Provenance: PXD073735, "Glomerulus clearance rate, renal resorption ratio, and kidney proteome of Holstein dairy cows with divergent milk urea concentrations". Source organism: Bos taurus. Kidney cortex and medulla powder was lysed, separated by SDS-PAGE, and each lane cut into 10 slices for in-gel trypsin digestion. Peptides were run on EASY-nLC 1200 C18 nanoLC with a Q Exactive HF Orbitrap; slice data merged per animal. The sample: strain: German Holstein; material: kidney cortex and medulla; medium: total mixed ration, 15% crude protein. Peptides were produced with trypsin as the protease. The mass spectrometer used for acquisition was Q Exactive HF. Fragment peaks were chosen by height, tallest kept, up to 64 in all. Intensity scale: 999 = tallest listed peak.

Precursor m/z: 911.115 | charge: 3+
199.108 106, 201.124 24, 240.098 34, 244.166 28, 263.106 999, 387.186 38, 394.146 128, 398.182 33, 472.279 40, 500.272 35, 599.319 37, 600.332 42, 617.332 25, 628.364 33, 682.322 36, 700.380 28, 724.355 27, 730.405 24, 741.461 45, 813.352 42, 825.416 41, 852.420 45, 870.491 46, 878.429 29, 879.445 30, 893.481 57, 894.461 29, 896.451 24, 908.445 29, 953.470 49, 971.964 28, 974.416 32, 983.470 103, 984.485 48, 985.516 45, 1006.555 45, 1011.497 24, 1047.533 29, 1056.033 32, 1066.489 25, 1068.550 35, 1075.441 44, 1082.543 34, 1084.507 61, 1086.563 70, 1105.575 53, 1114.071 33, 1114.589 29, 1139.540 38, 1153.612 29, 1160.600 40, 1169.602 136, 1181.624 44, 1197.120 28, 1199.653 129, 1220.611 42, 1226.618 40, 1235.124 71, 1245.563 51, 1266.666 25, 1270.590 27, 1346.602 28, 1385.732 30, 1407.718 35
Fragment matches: y2 263.106 | y3 394.146 | y8 974.416 | y9 1075.441 | y11 1245.563 | y12 1346.602 | b4 387.186 | b5 500.272 | b6 628.364 | b7 741.461 | b8 870.491 | b9 985.516 | b10 1086.563 | b11 1199.653 | b11^2+ 600.332 | b12 1385.732 | b19^2+ 1056.033 | b20^2+ 1105.575 | b21^2+ 1169.602 | b22^2+ 1235.124 | y2-CH4SO 199.108 | b10-H2O 1068.550 | b11-H2O 1181.624 | b19-NH3^2+ 1047.533 | b21-H2O^2+ 1160.600 | b22-NH3^2+ 1226.618 | a5 472.279
Likeliest peptide: LGSELKLEDTLWTGLTDTHVQMPM(ox), probability 95% / LGSELKLEDTLWTGLTDTHVQMP(ox)M, probability 5%
Mods: oxidation on M24
Chemical formula: C119H191N29O40S2
Theoretical neutral mass: 2730.3245 Da
Bond coverage: 16 of 23
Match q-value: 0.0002
Observed mass: 2730.323 Da
Stretches of unproven order: L1-E4, G14-L15, D17-H19, P23-M24